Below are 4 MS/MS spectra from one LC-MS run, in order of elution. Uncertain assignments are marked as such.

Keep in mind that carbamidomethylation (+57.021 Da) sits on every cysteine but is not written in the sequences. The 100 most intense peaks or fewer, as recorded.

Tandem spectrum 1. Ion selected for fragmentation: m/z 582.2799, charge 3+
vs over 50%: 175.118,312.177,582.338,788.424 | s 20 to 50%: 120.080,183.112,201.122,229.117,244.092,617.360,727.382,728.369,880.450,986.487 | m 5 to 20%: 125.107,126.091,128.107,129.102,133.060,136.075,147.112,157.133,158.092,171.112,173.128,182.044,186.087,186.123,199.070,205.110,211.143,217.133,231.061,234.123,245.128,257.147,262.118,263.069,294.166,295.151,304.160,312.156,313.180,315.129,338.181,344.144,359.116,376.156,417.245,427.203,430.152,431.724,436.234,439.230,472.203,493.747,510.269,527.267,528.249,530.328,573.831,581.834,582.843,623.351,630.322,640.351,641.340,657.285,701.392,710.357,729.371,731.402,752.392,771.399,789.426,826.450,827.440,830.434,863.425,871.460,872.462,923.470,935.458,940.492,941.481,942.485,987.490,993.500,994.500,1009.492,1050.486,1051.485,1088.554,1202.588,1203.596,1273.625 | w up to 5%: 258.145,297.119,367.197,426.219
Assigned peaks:
mz,ion
175.12,y1 +R
312.18,y2 +H
427.20,y3 +N(+0.98)
528.25,y4 +T
641.34,y5 +L
728.37,y6 +S
827.44,y7 +V
941.48,y8 +N
1088.55,y9 +F
1202.59,y10 +N
1273.63,y11 +A
229.12,b2 +LD
344.14,b3 +D
472.20,b4 +Q
657.29,b6 +AN
158.09,y1-NH3
294.17,y2-H2O
295.15,y2-NH3
710.36,y6-H2O
923.47,y8-H2O
201.12,a2
315.13,internal DQA
359.12,internal DDQ
430.15,internal DDQA
120.08,imm(F)
313.18,y2 isotope
729.37,y6 isotope
942.49,y8 isotope
1203.60,y10 isotope
Match: LDDQANFNVSLTN(+0.98)HR (70%); else LDDQAN(+0.98)FNVSLTNHR (15%); else LDDQANFN(+0.98)VSLTNHR (10%)
The site of the modification is ambiguous.

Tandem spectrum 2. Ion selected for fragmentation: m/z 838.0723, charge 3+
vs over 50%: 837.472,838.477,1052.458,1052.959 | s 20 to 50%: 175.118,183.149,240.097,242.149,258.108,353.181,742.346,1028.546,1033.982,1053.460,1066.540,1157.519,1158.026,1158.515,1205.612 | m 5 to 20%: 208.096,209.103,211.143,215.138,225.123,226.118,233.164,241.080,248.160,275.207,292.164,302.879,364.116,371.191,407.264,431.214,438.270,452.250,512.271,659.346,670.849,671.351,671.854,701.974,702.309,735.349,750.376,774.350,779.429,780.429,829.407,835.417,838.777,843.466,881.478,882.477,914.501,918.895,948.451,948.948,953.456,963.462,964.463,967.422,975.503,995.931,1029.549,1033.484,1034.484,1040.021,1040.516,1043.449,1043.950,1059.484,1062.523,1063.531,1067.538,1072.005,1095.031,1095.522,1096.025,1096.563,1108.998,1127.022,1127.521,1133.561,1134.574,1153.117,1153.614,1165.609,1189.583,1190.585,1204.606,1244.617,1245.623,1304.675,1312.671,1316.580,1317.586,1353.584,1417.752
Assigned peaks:
mz,ion
275.21,y2 +KK
438.27,y3 +Y
953.46,y7
1066.54,y8 +L
1165.61,y9 +V
1312.67,y10 +F
242.15,b2 +LQ
1127.02,y17-NH3 2+
225.12,b2-NH3
353.18,b3-NH3
1067.54,y8 isotope
1127.52,y17-NH3 2+ isotope
Match: LQQFFNHHM(+15.99)FVLEQEEYKK picked at isotope +1 (85%)

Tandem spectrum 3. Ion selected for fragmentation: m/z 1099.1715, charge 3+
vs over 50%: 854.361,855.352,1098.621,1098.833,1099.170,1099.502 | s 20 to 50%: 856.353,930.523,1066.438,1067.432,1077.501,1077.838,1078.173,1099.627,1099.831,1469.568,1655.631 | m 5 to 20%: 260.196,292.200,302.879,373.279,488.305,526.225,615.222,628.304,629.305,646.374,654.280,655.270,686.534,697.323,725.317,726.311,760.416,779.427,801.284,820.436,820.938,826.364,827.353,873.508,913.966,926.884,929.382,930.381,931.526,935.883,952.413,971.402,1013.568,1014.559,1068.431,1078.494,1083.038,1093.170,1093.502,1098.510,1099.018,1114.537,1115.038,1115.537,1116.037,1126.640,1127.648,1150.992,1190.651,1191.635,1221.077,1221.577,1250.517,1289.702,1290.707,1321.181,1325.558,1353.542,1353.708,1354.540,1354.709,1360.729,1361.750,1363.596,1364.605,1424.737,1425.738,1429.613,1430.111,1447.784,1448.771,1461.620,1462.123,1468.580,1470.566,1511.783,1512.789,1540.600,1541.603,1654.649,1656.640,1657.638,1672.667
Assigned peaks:
mz,ion
260.20,y2 +LK
373.28,y3 +L
488.31,y4 +D
646.37,y6 +SA
760.42,y7 +N
873.51,y8 +L
930.52,y9 +G
526.23,b4-NH3
654.28,b5-H2O
655.27,b5-NH3
725.32,b6-H2O
854.36,b7-H2O
855.35,b7-NH3
1066.44,b9-H2O
1067.43,b9-NH3
1353.54,b12-H2O
1354.54,b12-NH3
1468.58,b13-H2O
1469.57,b13-NH3
1540.60,b14-NH3
1654.65,b15-H2O
1655.63,b15-NH3
935.88,b17-NH3 2+
971.40,b18-NH3 2+
1093.17,prec-H2O 3+
1099.17,prec 3+
615.22,internal PDGTED
856.35,b7-NH3 isotope
931.53,y9 isotope
1068.43,b9-NH3 isotope
1093.50,prec-H2O 3+ isotope
1099.50,prec 3+ isotope
1099.83,prec 3+ 2nd isotope
1470.57,b13-NH3 isotope
1541.60,b14-NH3 isotope
1656.64,b15-NH3 isotope
1657.64,b15-NH3 2nd isotope
Match: QREEQ(+0.98)AEPDGTEDADKSAYLMGLNSADLLK (85%)

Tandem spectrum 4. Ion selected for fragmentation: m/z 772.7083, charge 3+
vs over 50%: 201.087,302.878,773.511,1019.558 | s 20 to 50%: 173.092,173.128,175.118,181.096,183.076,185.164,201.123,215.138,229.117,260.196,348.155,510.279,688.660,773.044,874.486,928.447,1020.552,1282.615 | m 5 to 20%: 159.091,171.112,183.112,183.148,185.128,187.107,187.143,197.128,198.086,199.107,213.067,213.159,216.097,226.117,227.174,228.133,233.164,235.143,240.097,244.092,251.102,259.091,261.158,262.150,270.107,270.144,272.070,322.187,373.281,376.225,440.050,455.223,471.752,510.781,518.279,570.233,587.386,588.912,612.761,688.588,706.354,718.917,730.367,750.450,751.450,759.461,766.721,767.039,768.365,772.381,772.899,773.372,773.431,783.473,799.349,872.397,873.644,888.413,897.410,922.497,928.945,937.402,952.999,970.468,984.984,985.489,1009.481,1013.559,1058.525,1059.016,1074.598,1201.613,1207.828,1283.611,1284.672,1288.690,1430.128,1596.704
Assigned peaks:
mz,ion
260.20,y2 +IK
373.28,y3 +L
187.14,y3 2+
759.46,y7
874.49,y8 +D
1074.60,y10 +SL
928.45,y17 2+
984.98,y18 2+ +L
1058.53,y19 2+ +F
201.09,b2 +EA
348.16,b3 +F
183.08,b2-H2O
612.76,b11-H2O 2+
173.09,a2
767.04,prec-NH3 3+
928.95,y17 2+ isotope
985.49,y18 2+ isotope
Match: EAFLNTEDKGDSLDSVEALIK, carrying a sodium ion in place of a proton (+21.982 Da) at an undetermined site (40%)

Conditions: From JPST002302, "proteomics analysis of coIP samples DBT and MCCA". This sample is of Mus musculus origin. Co-immunoprecipitation proteomics from mouse hearts to examine interaction partners of BCKDH complex component DBT and of MCCA in wild type versus mitolnc-deficient mice. Specific antibody pull-downs are compared with IgG control pull-downs, with three biological replicates per group, each analysed as several runs. Heart lysates in RIPA buffer immunoprecipitated with anti-DBT, anti-MCCA or IgG on protein G beads; tryptic peptides analysed label-free by nanoLC C18 on Q Exactive HF, positive ESI, data-dependent acquisition. Sample details: genotype: wild type; treatment: anti-MCCA antibody pull-down. Protease for the digest: trypsin. Fragmentation | HCD.